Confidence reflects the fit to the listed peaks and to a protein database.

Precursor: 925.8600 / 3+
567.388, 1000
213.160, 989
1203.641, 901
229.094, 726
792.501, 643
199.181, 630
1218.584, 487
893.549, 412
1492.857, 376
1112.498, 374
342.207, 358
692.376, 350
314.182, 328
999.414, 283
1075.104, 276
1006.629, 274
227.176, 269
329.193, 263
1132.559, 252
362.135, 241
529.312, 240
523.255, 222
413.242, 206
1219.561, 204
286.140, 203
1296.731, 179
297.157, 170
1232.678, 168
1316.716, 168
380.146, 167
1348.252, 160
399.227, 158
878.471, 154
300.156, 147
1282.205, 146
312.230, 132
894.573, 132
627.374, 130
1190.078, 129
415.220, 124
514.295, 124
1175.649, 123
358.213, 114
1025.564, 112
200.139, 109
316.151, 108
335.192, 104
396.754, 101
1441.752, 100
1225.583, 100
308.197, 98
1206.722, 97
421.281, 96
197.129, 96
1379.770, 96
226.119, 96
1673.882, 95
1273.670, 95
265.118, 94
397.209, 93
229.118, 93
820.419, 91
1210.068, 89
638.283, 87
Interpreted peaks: 567.388: y5; 213.160: b2; 792.501: y7; 893.549: y8; 1075.104: y19++; 1006.629: y9; 1232.678: y22++; 1282.205: y23++; 312.230: b3; 627.374: b6; 415.220: internal-LVDS; 514.295: b5; 1025.564: y18++; 316.151: internal-DSL; 396.754: y7++; 1441.752: b13; 308.197: internal-PPL; 421.281: internal-PPLL; 820.419: b15-NH3++
Sequence: VLVDSLVDDDRTLQSLLTPQPPLLK
Confidence in the match: highly likely
Mods: none; Formula: C124H211N31O40; Theoretical neutral mass: 2774.5430 Da; Precursor error: +5.5 ppm; Share of listed intensity explained: 34%; Bonds covered: 10 of 24; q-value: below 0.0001; Measured neutral mass: 2774.558 Da; Stretches of unproven order: V1-L2, D4-S5, D8-L13, Q14-L16, P19-Q20, P21-K25

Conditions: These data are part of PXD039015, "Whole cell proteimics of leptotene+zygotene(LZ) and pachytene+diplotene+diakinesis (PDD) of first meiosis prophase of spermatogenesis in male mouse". Sampled organism(s): Mus musculus. The protease used was trypsin. Fragmentation by HCD; spectra measured on Q Exactive Plus.